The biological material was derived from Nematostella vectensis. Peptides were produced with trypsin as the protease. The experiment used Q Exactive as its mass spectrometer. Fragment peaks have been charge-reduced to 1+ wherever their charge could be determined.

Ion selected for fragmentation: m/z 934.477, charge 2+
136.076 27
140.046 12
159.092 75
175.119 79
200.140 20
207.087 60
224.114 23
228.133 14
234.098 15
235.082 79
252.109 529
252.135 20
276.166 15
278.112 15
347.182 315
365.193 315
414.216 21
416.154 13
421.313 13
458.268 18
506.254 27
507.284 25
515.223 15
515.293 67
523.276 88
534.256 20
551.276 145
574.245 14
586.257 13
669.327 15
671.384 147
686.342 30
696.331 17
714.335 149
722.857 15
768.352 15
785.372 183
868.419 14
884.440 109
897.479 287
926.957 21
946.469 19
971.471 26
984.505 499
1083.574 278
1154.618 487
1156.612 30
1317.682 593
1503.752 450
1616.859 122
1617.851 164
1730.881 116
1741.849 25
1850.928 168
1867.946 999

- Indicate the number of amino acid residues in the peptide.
  17 amino acid residues.

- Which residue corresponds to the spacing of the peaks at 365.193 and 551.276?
  For a gap of 186.083, the match is tryptophan (W), with residue mass 186.079.

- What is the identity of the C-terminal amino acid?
  It is arginine (R).

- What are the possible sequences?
  - HNLWYAVSPEGVGPSVR, 99%

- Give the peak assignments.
  136.08	immonium Y
159.09	immonium W
175.12	y1
200.14	internal NL-CO
224.11	a2
228.13	internal NL
234.10	b2-H2O
235.08	b2-NH3
252.11	b2
347.18	b3-H2O
365.19	b3
414.22	internal NLW
458.27	y4
515.29	y5
523.28	a4
551.28	b4
671.38	y7
686.34	a5
696.33	b5-H2O
714.34	b5
768.35	b6-NH3
785.37	b6
884.44	b7
897.48	y9
971.47	b8
984.51	y10
1083.57	y11
1154.62	y12
1317.68	y13
1503.75	y14
1616.86	y15
1617.85	y15 M+1
1730.88	y16
1867.95	prec

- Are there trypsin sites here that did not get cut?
  None present.

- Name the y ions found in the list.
  y1, y4, y5, y7, y9, y10, y11, y12, y13, y14, y15 and y16.

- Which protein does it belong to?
  Rab9 effector protein with kelch motifs (NEMVEDRAFT_v1g227966, A7RGV9), residues 15 to 31.

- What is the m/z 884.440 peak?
  At m/z 884.440: b7, corresponding to the first 7 residues (HNLWYAV), charge 1+.